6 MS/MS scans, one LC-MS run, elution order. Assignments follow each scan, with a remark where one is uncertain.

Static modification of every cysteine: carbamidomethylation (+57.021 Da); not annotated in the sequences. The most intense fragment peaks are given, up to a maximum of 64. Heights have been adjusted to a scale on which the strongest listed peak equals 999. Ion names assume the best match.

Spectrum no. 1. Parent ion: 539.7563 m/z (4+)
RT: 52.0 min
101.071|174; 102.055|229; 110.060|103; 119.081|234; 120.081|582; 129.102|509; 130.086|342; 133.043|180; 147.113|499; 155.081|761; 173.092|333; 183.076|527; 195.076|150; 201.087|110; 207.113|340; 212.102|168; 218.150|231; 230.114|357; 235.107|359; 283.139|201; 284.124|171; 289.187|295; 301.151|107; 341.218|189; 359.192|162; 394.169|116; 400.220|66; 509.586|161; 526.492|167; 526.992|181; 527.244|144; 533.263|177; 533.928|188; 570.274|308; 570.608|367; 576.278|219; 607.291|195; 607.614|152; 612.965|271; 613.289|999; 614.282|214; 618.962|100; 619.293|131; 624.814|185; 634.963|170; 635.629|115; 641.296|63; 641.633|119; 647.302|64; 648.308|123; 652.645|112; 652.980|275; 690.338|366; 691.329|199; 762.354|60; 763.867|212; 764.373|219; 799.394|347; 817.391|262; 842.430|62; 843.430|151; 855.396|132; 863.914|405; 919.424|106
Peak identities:
147.11	y1
218.15	y2
289.19	y3
762.35	y7
624.81	y11^2
690.34	y12^2
763.87	y13^2
509.59	y13^3
799.39	y14^2
533.26	y14^3
863.91	y15^2
576.28	y15^3
618.96	y16^3
652.65	y17^3
201.09	b2
527.24	b14^3
129.10	y1-H2O
130.09	y1-NH3
400.22	y4-NH3
855.40	y15-NH3^2
919.42	y16-NH3^2
183.08	b2-H2O
284.12	b3-H2O
102.06	a1
173.09	a2
212.10	int. TQ-H2O
230.11	int. TQ
283.14	int. ATQ-H2O
301.15	int. ATQ
101.07	Q immonium
120.08	F immonium
133.04	C(cam) immonium
619.29	y16^3 isotope
764.37	y13^2 isotope
Top hit: EATQEAFMKRAMANCQAAK, very strong, 99%
Modifications: only the fixed ones; Formula: C88H146N28O29S3; Precursor mass error: -0.5 ppm; Backbone bonds with an ion: 12 of 18; Observed mass: 2154.996 Da

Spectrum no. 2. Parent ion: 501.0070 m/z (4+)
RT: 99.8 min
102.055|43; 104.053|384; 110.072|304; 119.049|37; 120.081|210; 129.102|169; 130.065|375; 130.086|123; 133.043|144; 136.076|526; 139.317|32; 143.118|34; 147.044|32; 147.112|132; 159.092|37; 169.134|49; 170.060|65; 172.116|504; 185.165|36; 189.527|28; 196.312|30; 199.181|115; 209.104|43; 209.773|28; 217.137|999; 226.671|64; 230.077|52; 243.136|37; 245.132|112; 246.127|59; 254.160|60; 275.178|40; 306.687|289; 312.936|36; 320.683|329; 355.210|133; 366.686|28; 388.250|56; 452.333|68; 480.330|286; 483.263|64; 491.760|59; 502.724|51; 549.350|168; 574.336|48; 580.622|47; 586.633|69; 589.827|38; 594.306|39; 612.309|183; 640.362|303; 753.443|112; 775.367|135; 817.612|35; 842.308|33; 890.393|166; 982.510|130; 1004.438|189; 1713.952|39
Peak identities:
147.11	y1
355.21	y3
483.26	y4
612.31	y5
775.37	y6
890.39	y7
1004.44	y8
502.72	y8^2
245.13	b2
129.10	y1-H2O
130.09	y1-NH3
594.31	y5-H2O
217.14	a2
209.10	int. HA
230.08	int. ND
254.16	int. PR
480.33	int. LPRL
640.36	int. PRLIC
753.44	int. PRLICI
102.06	E immonium
104.05	M immonium
110.07	H immonium
133.04	C(cam) immonium
136.08	Y immonium
Top hit: MLPRLICINDYEQHAK, very strong, 99%
Modifications: only the fixed ones; Formula: C87H141N25O25S2; Precursor mass error: +0.9 ppm; Backbone bonds with an ion: 8 of 15; Observed mass: 1999.999 Da

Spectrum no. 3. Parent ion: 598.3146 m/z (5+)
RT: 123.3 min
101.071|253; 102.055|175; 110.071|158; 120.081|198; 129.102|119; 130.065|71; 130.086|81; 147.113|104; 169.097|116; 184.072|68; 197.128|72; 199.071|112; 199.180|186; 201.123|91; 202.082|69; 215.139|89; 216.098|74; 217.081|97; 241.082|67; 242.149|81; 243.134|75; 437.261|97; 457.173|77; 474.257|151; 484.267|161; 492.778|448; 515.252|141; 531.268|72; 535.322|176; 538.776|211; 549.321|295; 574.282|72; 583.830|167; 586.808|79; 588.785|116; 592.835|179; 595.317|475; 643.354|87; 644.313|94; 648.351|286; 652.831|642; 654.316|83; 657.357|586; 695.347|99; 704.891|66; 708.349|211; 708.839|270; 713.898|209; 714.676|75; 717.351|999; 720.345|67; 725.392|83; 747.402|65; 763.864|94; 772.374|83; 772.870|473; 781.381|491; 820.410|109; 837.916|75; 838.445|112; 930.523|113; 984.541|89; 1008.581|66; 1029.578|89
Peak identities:
147.11	y1
474.26	y8^2
538.78	y9^2
595.32	y10^2
652.83	y11^2
717.35	y12^2
781.38	y13^2
837.92	y14^2
984.54	b8
492.78	b8^2
549.32	b9^2
592.84	b10^2
657.36	b11^2
713.90	b12^2
129.10	y1-H2O
130.09	y1-NH3
586.81	y10-NH3^2
644.31	y11-NH3^2
708.35	y12-H2O^2
708.84	y12-NH3^2
772.37	y13-H2O^2
772.87	y13-NH3^2
484.27	b8-NH3^2
583.83	b10-H2O^2
648.35	b11-H2O^2
704.89	b12-H2O^2
199.07	int. ES-H2O
201.12	int. IS
215.14	int. EL-CO
216.10	int. SQ
217.08	int. ES
242.15	int. QI
243.13	int. EL
101.07	Q immonium
102.06	E immonium
Top hit: KIRELESQISELQEDLESERASRNK, strong, 90%
Modifications: none; Formula: C123H211N39O47; Precursor mass error: +1.6 ppm; Backbone bonds with an ion: 11 of 24; Observed mass: 2986.537 Da

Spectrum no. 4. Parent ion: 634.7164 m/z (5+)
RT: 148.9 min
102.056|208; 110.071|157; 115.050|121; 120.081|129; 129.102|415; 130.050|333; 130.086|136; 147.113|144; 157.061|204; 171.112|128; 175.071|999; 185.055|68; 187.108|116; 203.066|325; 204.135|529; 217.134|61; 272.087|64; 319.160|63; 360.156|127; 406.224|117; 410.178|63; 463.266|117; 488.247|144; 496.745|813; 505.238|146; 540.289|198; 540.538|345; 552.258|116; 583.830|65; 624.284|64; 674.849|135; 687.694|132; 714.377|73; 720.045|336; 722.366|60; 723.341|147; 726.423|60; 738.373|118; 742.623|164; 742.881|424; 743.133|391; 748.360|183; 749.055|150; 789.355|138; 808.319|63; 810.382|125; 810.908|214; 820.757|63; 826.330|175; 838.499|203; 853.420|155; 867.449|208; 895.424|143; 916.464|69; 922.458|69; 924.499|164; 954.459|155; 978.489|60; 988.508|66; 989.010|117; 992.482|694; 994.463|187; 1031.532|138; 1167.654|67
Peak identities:
147.11	y1
204.14	y2
319.16	y3
505.24	y4
748.36	y6
895.42	y7
992.48	y8
496.75	y8^2
738.37	y12^2
687.69	y17^3
720.05	y18^3
749.06	y19^3
203.07	b2
826.33	b8
129.10	y1-H2O
130.09	y1-NH3
187.11	y2-NH3
552.26	y9-H2O^2
185.06	b2-H2O
272.09	b3-H2O
808.32	b8-H2O
175.07	a2
360.16	int. PFD
410.18	int. SGQH
488.25	int. PFDK
789.36	int. PFDKWD
102.06	E immonium
110.07	H immonium
120.08	F immonium
Top hit: DSSGQHVDVSPTSQRLQLLEPFDKWDGK, strong, 90%
Modifications: none; Formula: C138H213N39O47; Precursor mass error: -0.6 ppm; Backbone bonds with an ion: 13 of 27; Observed mass: 3168.546 Da

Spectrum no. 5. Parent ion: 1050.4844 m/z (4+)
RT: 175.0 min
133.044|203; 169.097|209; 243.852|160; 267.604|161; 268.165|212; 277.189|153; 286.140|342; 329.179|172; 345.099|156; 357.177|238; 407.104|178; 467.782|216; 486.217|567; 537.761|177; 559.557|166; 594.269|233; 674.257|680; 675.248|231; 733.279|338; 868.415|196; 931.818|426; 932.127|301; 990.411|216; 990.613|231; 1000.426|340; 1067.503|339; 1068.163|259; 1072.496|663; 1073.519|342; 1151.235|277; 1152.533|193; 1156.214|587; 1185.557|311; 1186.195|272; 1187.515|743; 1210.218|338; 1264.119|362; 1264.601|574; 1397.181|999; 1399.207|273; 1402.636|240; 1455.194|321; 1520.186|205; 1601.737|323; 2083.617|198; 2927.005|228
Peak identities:
1072.50	y10
1187.52	y11
594.27	y11^2
1397.18	y26^2
1156.21	y32^3
286.14	b3
357.18	b4
486.22	b5
733.28	b7
1000.43	b10
329.18	a4
268.17	int. PAV
407.10	int. CMD
674.26	int. PAVCMD
133.04	C(cam) immonium
Top hit: GDIAECSPAVCMDPGLSNCTIHIVTVTIN(deam)GDDAENARPK, weak, 60%; or anything else, weak, 40%
Observed mass: 4197.908 Da

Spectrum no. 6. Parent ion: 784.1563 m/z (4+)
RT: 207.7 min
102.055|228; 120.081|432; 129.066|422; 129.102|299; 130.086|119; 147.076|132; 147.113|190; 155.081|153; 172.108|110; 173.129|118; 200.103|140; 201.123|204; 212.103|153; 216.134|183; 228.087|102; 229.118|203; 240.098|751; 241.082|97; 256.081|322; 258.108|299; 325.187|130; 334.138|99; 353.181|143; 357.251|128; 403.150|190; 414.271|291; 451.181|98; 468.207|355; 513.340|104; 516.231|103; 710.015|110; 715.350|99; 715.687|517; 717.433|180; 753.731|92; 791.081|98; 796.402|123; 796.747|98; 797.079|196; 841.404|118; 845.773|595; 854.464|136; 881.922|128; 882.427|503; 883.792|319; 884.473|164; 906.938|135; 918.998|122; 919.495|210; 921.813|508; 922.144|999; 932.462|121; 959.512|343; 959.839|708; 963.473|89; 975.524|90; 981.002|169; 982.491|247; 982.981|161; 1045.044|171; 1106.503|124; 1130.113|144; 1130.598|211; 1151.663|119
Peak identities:
147.11	y1
357.25	y3
414.27	y4
513.34	y5
717.43	y7
981.00	y18^2
1045.04	y19^2
1130.11	y21^2
753.73	y21^3
796.75	y22^3
845.77	y23^3
921.81	y25^3
959.51	y26^3
258.11	b2
129.10	y1-H2O
130.09	y1-NH3
240.10	b2-H2O
241.08	b2-NH3
353.18	b3-H2O
468.21	b4-H2O
102.06	a1
334.14	int. FEG
120.08	F immonium
797.08	y22^3 isotope
922.14	y25^3 isotope
959.84	y26^3 isotope
Top hit: EQIDIFEGIKDSQAQRMAENLGFVGPLK, strong, 90%
Modifications: none; Formula: C138H221N37O44S; Precursor mass error: +1.5 ppm; Backbone bonds with an ion: 12 of 27; Observed mass: 3132.596 Da

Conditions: The origin of the sample is Homo sapiens. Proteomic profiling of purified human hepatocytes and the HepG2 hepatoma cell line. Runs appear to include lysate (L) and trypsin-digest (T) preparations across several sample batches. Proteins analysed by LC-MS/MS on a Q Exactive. Recorded for this sample: method: Q Exactive, LC-MS/MS. Digestion: trypsin. Fragment ions were generated by HCD.